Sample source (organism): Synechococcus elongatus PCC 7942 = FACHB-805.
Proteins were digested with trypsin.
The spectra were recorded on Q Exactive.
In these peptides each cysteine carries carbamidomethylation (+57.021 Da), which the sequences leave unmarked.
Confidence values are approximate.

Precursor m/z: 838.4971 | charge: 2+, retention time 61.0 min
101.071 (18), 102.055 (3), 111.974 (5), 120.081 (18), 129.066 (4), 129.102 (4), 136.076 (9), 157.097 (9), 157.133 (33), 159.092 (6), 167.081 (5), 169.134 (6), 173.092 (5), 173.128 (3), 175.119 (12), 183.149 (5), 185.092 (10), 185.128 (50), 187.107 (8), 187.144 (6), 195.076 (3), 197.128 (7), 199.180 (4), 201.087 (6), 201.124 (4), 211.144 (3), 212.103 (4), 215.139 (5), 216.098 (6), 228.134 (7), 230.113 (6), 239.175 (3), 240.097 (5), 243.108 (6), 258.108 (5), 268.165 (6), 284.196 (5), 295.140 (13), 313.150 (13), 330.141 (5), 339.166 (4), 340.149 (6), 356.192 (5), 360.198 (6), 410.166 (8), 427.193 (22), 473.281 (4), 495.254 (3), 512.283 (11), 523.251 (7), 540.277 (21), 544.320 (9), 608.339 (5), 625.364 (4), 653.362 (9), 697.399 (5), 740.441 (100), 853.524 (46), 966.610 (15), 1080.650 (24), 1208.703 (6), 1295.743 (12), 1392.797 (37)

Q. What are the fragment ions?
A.
101.071  imm(Q)
157.097  PS-CO internal
157.133  a2
167.081  PS-H2O internal
169.134  VP-CO internal
175.119  y1
183.149  LP-CO internal
185.092  PS internal
185.128  b2
197.128  VP internal
211.144  LP internal
216.098  SQ internal
228.134  NI internal
243.108  QN internal
268.165  PVA internal
284.196  b3
295.140  PSQ-H2O internal
313.150  PSQ internal
330.141  SQN internal
356.192  QNI internal
360.198  y3
427.193  PSQN internal
473.281  y4
540.277  PSQNI internal
544.320  y5
653.362  PSQNIL internal
740.441  y7
853.524  y8
966.610  y9
1080.650  y10
1208.703  y11
1295.743  y12
1392.797  y13

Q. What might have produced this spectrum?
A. ALVPSQNILPVALGQR
Conf.: secure, 99%
Other contenders: none

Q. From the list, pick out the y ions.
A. y1, y3, y4, y5, y7, y8, y9, y10, y11, y12 and y13.

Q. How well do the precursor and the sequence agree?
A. The expected m/z is 838.4963, making the error +0.9 ppm.

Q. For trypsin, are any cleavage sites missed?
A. None.

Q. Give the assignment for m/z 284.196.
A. The peak at m/z 284.196 is the ion b3, which here means the first 3 residues (ALV), charge 1+.